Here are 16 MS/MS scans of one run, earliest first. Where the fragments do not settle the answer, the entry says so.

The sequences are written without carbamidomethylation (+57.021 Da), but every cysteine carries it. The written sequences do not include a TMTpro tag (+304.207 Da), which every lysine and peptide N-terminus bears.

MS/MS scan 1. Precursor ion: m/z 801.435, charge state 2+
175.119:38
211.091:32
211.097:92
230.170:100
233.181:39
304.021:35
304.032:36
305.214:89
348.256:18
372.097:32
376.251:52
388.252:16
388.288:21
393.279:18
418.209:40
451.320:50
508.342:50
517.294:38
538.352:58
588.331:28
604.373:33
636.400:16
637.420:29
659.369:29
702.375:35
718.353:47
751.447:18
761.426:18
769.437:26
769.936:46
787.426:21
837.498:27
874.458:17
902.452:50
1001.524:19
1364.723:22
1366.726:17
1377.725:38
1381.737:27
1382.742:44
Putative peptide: M[+15.9949]EAAQNQGK picked at isotope +1
Estimated confidence: 45%
Peak assignments:
tag ion 305.214
y2 508.342
y1 451.320
b2-CH4SO 517.294
b4-CH4SO 659.369
b3-CH4SO 588.331
b5-CH4SO 787.426
y3 636.400

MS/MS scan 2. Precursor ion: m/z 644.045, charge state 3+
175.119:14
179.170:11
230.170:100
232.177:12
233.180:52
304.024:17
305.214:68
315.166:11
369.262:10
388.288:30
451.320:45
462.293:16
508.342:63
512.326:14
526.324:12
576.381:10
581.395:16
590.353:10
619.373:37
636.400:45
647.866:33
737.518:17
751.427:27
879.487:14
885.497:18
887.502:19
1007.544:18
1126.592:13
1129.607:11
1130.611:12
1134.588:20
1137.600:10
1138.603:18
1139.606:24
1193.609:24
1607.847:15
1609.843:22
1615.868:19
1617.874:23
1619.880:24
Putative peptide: KGEGAQN[+0.9840]QGK
Estimated confidence: 99%
Peak assignments:
tag ion 305.214
y2 508.342
y3 636.400
y1 451.320
y3-NH3 619.373
b7(2+) 647.866
y4 751.427
y9 1193.609
y7 1007.544
b1 737.518
b3(2+) 462.293
y5 879.487
b5(2+) 526.324
b6(2+) 590.353
b1(2+) 369.262

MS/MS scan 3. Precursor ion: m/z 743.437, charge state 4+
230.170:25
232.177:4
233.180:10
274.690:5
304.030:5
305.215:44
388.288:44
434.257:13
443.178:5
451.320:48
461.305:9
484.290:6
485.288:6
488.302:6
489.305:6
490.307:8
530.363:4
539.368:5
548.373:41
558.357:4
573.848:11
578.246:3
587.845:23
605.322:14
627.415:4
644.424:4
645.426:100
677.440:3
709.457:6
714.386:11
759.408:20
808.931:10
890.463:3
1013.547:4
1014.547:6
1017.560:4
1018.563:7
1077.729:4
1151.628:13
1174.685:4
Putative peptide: EGNHKPETDYLKPPK picked at isotope +1
Estimated confidence: 99%
Peak assignments:
y3 645.426
y1 451.320
tag ion 305.215
y2 548.373
b5(2+) 587.845
b3 605.322
b1 434.257
b9(2+) 808.931
y7(3+) 490.307
int YLK 709.457
int PETD 443.178
y4(2+) 539.368
y2(2+) 274.690
b5 1174.685
y3-H2O 627.415
y2-H2O 530.363
y4 1077.729
y6(2+) 677.440
b10(2+) 890.463

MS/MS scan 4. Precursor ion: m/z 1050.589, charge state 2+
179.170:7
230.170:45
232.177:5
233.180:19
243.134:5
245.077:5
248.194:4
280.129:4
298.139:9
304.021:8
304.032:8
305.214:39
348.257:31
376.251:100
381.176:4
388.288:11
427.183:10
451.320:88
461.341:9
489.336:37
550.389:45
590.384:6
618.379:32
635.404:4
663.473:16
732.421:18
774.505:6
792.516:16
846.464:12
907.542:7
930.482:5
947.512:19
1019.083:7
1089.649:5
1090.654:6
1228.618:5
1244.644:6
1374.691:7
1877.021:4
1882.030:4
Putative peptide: ALENNM[+15.9949]SLDEIVK
Estimated confidence: 90%
Peak assignments:
b1 376.251
y1 451.320
y2 550.389
tag ion 305.214
b2 489.336
b3 618.379
a1 348.257
b4 732.421
y3 663.473
y4 792.516
b5 846.464
a2 461.341
y5 907.542
b9-CH4SO 1244.644
y4-H2O 774.505
a3 590.384
y7-H2O M+1 1090.654
y7-H2O 1089.649
int DE 245.077
int LE 243.134

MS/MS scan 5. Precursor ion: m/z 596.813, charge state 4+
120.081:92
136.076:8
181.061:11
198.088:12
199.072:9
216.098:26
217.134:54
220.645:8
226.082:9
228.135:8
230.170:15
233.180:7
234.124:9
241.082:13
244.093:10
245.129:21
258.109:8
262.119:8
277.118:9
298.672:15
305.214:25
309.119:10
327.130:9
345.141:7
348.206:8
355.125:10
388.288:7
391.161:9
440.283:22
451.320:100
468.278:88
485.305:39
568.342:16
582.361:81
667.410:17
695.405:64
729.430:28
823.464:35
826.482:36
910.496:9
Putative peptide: YQVQSQENFEPFMK picked at isotope +1
Estimated confidence: 99%
Peak assignments:
y1 451.320
immonium F 120.081
b1 468.278
y2 582.361
b3 695.405
int PF-CO 217.134
y4 826.482
b4 823.464
y3 729.430
int QS 216.098
tag ion 305.214
a1 440.283
int PF 245.129
a3 667.410
a2 568.342
int QS-H2O 198.088
int EN 244.093
int EN-H2O 226.082
int FE 277.118
int SQE-H2O 327.130
b5 910.496
int ENF 391.161
int NF-CO 234.124
immonium Y 136.076
int NF 262.119
int QE 258.109
int QV 228.135
int SQE 345.141

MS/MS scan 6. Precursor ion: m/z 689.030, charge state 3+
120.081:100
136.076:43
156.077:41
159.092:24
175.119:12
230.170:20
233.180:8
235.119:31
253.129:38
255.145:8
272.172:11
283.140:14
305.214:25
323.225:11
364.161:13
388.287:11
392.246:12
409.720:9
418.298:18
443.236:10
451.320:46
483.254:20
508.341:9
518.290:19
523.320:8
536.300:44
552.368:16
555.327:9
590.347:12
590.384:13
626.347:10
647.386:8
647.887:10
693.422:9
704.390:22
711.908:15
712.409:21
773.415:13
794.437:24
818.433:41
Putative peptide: IGDFGLATALENDGNPR picked at isotope +1
Estimated confidence: 80%
Peak assignments:
immonium F 120.081
tag ion 305.214
b5 794.437
b1 418.298
b3 590.347
y1 175.119
y2 272.172
y4 443.236
y2-NH3 255.145

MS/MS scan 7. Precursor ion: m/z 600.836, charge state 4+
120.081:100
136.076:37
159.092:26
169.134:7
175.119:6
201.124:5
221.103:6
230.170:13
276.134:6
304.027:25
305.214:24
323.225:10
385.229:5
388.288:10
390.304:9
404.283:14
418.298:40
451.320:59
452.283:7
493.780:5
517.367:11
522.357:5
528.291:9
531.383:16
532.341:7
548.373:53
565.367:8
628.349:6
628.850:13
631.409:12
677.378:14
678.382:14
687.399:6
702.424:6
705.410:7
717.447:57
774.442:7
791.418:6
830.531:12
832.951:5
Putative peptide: IIADIFQYTAQHM[+15.9949]PK
Estimated confidence: 35%
Could also be: FLHFHSVTFWVGN[+0.9840]AK picked at isotope +1 (confidence 35%)
Peak assignments for the leading candidate:
immonium F 120.081
y1 451.320
b4 717.447
y2 548.373
b1 418.298
immonium Y 136.076
tag ion 305.214
b2 531.383
y3-NH3 678.382
y3-CH4SO 631.409
b5 830.531
a1 390.304
int FQ 276.134

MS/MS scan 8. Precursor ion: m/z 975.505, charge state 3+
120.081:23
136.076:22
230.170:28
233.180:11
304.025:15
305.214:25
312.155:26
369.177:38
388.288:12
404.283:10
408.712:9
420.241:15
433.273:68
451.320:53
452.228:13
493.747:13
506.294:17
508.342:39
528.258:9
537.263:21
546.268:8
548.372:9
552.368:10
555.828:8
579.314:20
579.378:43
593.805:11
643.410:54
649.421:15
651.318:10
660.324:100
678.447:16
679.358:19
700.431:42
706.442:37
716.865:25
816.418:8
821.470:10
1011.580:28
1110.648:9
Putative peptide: DGTTHSTSLDLFM[+15.9949]YLNEVAGK picked at isotope +1
Estimated confidence: 98%
Peak assignments:
b10(2+) 660.324
y1 451.320
y3 579.378
y2 508.342
tag ion 305.214
b11(2+) 716.865
immonium F 120.081
immonium Y 136.076
b8-H2O(2+) 537.263
b4 679.358
y4 678.447
b1 420.241
b7-H2O(2+) 493.747
b6(2+) 452.228
b9-H2O(2+) 593.805
b10-H2O(2+) 651.318
b5(2+) 408.712
b8(2+) 546.268
b5 816.418

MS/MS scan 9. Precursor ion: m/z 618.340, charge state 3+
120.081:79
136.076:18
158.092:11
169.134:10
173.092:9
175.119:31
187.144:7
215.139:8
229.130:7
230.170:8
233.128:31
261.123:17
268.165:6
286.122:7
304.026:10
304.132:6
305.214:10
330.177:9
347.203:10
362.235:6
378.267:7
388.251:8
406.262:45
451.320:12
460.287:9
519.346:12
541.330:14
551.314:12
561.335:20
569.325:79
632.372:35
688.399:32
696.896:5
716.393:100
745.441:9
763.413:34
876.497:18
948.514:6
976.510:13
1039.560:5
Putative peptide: TYFPYLMATLTAR picked at isotope +1
Estimated confidence: 99%
Peak assignments:
b3 716.393
immonium F 120.081
b2 569.325
b1 406.262
y6 632.372
y7 763.413
a3 688.399
y1 175.119
int PY-CO 233.128
y5 561.335
y8 876.497
immonium Y 136.076
int PY 261.123
a2 541.330
b5 976.510
b2-H2O 551.314
y1-NH3 158.092
y3 347.203
tag ion 305.214
y4 460.287
int AT 173.092
y3-NH3 330.177
int TL 215.139
int MAT-H2O 286.122
a1 378.267
int TL-CO 187.144
y2-NH3 229.130
int MAT 304.132
a5 948.514
y9 1039.560

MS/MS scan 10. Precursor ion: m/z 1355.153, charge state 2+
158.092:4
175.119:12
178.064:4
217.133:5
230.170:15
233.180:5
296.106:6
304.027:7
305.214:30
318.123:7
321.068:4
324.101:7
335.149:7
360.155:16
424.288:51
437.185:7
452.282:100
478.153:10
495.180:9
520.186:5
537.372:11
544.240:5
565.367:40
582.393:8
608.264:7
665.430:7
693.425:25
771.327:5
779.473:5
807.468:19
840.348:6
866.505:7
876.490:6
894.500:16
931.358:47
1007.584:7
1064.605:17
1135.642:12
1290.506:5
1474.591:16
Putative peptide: FLQNSLGAVPSPFDCYLCCR picked at isotope +1
Estimated confidence: 99%
Peak assignments:
b1 452.282
a1 424.288
y6 931.358
b2 565.367
tag ion 305.214
b3 693.425
b4 807.468
b7 1064.605
y11 1474.591
b5 894.500
int PFD 360.155
b8 1135.642
y1 175.119
a2 537.372
y3-NH3 478.153
y3 495.180
y2-NH3 318.123
y2 335.149
a5 866.505
a3 665.430
b6 1007.584
y4 608.264
int CYL 437.185
int CY 324.101
int CY-CO 296.106
b5-H2O 876.490
y9 1290.506
y5 771.327
int PFDC 520.186
int PSPFD 544.240
a4 779.473
y1-NH3 158.092
int CC 321.068

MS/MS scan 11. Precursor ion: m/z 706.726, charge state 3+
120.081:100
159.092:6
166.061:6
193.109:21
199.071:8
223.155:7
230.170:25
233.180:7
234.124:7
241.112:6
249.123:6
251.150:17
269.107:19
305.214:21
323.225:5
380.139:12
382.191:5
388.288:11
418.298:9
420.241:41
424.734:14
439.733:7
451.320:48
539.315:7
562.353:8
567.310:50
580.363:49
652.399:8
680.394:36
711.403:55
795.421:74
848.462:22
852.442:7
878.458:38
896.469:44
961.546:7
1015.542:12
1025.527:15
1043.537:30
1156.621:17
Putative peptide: DFIDTFLLHMEK picked at isotope +1
Estimated confidence: 99%
Peak assignments:
immonium F 120.081
b4 795.421
y3 711.403
b2 567.310
y2 580.363
y1 451.320
b5 896.469
b1 420.241
b5-H2O 878.458
b3 680.394
b6 1043.537
y4 848.462
tag ion 305.214
int HM 269.107
b7 1156.621
int LH 251.150
b6-H2O 1025.527
y4(2+) 424.734
a6 1015.542
y2-H2O 562.353
a3 652.399
int LH-CO 223.155
a2 539.315
y5 961.546
int TF 249.123
int HM-CO 241.112
int LHM 382.191

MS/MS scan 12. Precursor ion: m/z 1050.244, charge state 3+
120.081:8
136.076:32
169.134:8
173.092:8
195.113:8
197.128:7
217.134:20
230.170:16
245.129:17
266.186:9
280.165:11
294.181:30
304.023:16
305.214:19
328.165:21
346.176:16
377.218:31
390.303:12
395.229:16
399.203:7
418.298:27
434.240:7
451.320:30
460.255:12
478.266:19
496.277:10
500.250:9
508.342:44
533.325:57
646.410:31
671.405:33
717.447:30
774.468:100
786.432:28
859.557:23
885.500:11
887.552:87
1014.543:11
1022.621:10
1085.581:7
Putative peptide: IDIAGIYPPVTTPFTATAEVDYGK picked at isotope +1
Estimated confidence: 99%
Peak assignments:
b5 774.468
b6 887.552
b2 533.325
y2 508.342
y3 671.405
immonium Y 136.076
b3 646.410
int PPV 294.181
b4 717.447
y1 451.320
y4 786.432
b1 418.298
a6 859.557
int TPF-H2O 328.165
int PF-CO 217.134
tag ion 305.214
int PF 245.129
int PPVT 395.229
int TPF 346.176
a1 390.303
y6 1014.543
y5 885.500
int PPVTT 496.277
immonium F 120.081
int PP 195.113
int PV-CO 169.134
int TA 173.092
y7 1085.581
int PV 197.128

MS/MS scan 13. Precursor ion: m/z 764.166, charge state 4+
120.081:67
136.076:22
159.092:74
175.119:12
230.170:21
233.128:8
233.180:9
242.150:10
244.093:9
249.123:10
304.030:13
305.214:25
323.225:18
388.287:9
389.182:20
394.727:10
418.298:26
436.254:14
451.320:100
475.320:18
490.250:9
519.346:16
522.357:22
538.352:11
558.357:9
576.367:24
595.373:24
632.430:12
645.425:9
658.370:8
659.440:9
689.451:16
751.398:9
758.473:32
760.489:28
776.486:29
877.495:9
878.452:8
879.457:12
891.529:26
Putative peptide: LTLQMPYQLFIGGEFVDAEGSK picked at isotope +2
Estimated confidence: 90%
Peak assignments:
y1 451.320
immonium F 120.081
b4 760.489
b5 891.529
b1 418.298
tag ion 305.214
y3 595.373
immonium Y 136.076
int PYQ 389.182
b2 519.346
b3 632.430
y2 538.352
int LQ 242.150
int GGE 244.093
y14-NH3(2+) 878.452

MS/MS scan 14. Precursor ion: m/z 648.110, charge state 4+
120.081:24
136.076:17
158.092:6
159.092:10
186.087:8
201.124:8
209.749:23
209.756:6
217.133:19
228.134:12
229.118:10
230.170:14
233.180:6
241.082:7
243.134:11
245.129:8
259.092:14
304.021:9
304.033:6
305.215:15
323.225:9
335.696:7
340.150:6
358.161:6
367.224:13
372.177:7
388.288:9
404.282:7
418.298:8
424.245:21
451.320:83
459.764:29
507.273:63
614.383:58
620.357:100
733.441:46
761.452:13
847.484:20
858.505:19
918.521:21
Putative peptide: SDLLNALEEVIDNPFYK picked at isotope +1
Estimated confidence: 99%
Peak assignments:
b3 620.357
y1 451.320
b2 507.273
y2 614.383
b4 733.441
immonium F 120.081
b6 918.521
b5 847.484
y4 858.505
int PF-CO 217.133
immonium Y 136.076
tag ion 305.215
int EE 259.092
y3 761.452
int LN 228.134
int LE 243.134
int DL 229.118
int NA 186.087
int PF 245.129
int DL-CO 201.124
int LEE 372.177
int EE-H2O 241.082
int EEV 358.161
int EEV-H2O 340.150
int NA-CO 158.092

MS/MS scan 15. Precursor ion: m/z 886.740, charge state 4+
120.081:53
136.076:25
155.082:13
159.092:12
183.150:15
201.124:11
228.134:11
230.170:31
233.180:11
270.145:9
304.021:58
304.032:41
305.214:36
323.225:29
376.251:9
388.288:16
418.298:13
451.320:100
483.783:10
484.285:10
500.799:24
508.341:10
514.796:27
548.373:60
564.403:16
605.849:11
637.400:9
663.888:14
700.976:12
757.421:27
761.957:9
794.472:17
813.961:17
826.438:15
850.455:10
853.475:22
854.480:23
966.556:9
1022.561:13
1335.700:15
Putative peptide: AFLTGPHISVADLVAITELMHPVSAGCK picked at isotope +1
Estimated confidence: 90%
Peak assignments:
y1 451.320
immonium F 120.081
tag ion 305.214
b7(2+) 514.796
b12(2+) 757.421
b13(2+) 813.961
b5 794.472
y5 826.438
y7 1022.561
b9-H2O(2+) 605.849
b1 376.251

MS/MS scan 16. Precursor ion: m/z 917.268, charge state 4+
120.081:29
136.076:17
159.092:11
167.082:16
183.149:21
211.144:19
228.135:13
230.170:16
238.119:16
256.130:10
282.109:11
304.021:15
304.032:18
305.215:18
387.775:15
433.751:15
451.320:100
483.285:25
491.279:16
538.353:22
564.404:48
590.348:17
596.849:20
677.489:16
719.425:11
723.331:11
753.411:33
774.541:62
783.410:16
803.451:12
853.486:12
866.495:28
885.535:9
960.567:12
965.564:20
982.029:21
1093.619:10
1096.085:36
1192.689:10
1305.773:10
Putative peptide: ADVYLVQVLYHVEELDPSALANFPLLK picked at isotope +1
Estimated confidence: 98%
Peak assignments:
y1 451.320
y4 774.541
y2 564.404
b16(2+) 1096.085
b4 753.411
immonium F 120.081
b5 866.495
b14(2+) 982.029
int PL-CO 183.149
b6 965.564
int PL 211.144
tag ion 305.215
b3 590.348
immonium Y 136.076
b2 491.279
y3 677.489
int PSA-H2O 238.119
y4(2+) 387.775
int VQ 228.135
b11(2+) 803.451
int PSA 256.130
b8 1192.689
b7 1093.619
b9 1305.773

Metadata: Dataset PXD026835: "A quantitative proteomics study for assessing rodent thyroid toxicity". Sample species: Rattus norvegicus. The sample: strain: Wistar (RjHan:WI), male; material: liver; fraction: 1. Digestion: trypsin. Precursors were fragmented using HCD; instrument: Q Exactive HF.